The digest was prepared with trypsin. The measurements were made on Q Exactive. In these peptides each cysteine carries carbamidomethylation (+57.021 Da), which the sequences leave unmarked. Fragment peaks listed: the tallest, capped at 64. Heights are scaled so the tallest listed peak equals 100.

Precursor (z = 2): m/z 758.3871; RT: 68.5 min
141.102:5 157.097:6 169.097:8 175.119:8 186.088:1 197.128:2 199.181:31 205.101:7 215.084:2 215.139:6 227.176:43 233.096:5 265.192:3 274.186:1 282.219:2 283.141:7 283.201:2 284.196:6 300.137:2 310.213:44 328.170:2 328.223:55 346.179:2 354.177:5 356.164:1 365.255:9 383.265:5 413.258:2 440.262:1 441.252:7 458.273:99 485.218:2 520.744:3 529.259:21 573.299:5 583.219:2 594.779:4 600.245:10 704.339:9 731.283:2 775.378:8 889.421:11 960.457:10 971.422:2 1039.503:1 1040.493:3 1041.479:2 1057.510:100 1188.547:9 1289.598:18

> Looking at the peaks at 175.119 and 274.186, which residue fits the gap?
The difference is 99.067, which corresponds to valine (V), residue mass 99.068.

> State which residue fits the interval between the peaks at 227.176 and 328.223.
A gap of 101.047 fits threonine (T), residue mass 101.048.

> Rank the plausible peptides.
ILTMPANAMDPSVR
Conf.: 99%

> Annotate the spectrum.
| m/z | ion |
|---|---|
| 175.119 | y1 +R |
| 274.186 | y2 +V |
| 458.273 | y4 +PS |
| 573.299 | y5 +D |
| 704.339 | y6 +M |
| 775.378 | y7 +A |
| 889.421 | y8 +N |
| 960.457 | y9 +A |
| 1057.510 | y10 +P |
| 529.259 | y10^2 |
| 1188.547 | y11 +M |
| 594.779 | y11^2 |
| 1289.598 | y12 +T |
| 227.176 | b2 +IL |
| 328.223 | b3 +T |
| 440.262 | y4-18 |
| 1039.503 | y10-18 |
| 520.744 | y10-17^2 |
| 310.213 | b3-18 |
| 441.252 | b4-18 |
| 1040.493 | b10-18 |
| 1041.479 | b10-17 |
| 199.181 | a2 |
| 141.102 | internal PA-28 |
| 169.097 | internal PA |
| 186.088 | internal AN |
| 197.128 | internal LT-18 |
| 205.101 | internal TM-28 |
| 215.084 | internal TM-18 |
| 215.139 | internal LT |
| 233.096 | internal TM |
| 283.141 | internal PAN |
| 300.137 | internal MPA |
| 328.170 | internal LTM-18 |
| 346.179 | internal LTM |
| 354.177 | internal PANA |
| 485.218 | internal PANAM |
| 600.245 | internal PANAMD |

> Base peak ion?
For m/z 1057.510, the assignment is y10: the last 10 residues (PANAMDPSVR), charge 1+.

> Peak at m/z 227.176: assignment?
m/z 227.176 is assigned as b2, that is, the first 2 residues (IL), charge 1+.

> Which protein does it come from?
Periplasmic binding protein (Pden_1362, A1B1R9), residues 304 to 317.

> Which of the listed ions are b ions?
b2 and b3.